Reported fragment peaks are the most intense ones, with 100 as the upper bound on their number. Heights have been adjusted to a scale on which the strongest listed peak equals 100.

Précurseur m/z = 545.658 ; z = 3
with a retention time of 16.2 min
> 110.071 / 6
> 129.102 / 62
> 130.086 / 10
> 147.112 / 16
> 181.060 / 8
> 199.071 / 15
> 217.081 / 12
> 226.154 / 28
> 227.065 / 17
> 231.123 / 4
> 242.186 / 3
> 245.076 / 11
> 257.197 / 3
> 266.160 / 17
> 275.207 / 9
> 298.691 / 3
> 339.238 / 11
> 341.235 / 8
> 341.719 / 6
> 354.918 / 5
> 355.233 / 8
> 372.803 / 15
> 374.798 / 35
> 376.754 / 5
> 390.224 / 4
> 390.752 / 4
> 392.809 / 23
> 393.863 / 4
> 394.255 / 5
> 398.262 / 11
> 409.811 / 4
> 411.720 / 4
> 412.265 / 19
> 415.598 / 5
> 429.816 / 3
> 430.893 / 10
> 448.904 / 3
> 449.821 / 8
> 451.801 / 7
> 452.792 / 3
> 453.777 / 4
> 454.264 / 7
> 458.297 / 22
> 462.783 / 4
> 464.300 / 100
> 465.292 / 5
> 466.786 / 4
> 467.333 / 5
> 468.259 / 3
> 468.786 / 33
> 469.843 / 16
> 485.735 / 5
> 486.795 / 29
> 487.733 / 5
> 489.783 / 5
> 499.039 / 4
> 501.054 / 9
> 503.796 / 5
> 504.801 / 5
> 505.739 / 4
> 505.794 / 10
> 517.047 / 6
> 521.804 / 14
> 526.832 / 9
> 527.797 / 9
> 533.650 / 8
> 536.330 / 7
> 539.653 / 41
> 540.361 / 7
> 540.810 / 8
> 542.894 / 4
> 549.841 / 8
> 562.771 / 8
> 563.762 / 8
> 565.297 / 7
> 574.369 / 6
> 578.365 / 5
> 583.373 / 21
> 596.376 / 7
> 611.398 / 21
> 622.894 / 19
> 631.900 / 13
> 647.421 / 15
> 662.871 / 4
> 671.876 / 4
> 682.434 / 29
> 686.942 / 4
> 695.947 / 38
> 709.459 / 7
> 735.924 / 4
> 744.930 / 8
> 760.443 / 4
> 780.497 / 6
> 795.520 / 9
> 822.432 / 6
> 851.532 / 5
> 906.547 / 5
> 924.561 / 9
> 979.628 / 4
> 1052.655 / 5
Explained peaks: 147.11 = y1+ +K, 275.21 = y2+ +K, 412.27 = y3+ +H, 540.36 = y4+ +K, 611.40 = y5+ +A, 682.43 = y6+ +A, 341.72 = y6++, 795.52 = y7+ +I, 398.26 = y7++, 924.56 = y8+ +E, 462.78 = y8++, 1052.66 = y9+ +K, 526.83 = y9++, 583.37 = y10++ +I, 647.42 = y11++ +K, 695.95 = y12++ +P, 464.30 = y12+++, 245.08 = b2+ +ED, 744.93 = b13++, 129.10 = y1-H2O+, 130.09 = y1-NH3+, 257.20 = y2-H2O+, 394.26 = y3-H2O+, 906.55 = y8-H2O+, 453.78 = y8-H2O++, 574.37 = y10-H2O++, 686.94 = y12-H2O++, 227.07 = b2-H2O+, 565.30 = b5-H2O+, 822.43 = b7-H2O+, 411.72 = b7-H2O++, 468.26 = b8-H2O++, 671.88 = b12-H2O++, 735.92 = b13-H2O++, 217.08 = a2+, 539.65 = precursor-H2O+++, 339.24 = int. PKI, 454.26 = int. DPKI, 465.29 = int. AKHK, 467.33 = int. PKIK, 596.38 = int. PKIKE, 709.46 = int. PKIKEI, 110.07 = Imm-H
Call: EDPKIKEIAAKHKK
Probability correct: 99%
Share of listed intensity explained: 53% | Bonds covered: 12 of 13 | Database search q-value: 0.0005 | Measured neutral mass: 1633.952 Da | Residues the ladder does not order: E1-D2

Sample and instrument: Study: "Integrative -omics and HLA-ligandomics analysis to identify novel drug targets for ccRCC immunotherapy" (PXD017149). Derived from Homo sapiens. The sample: material: tumor tissue; clinical group: clear cell renal cell carcinoma; extract: HLA class II peptides (Tü39 and L243 immunoprecipitation). The workflow contained no protease digestion step. The instrument in this experiment was LTQ Orbitrap; ions were fragmented by HCD.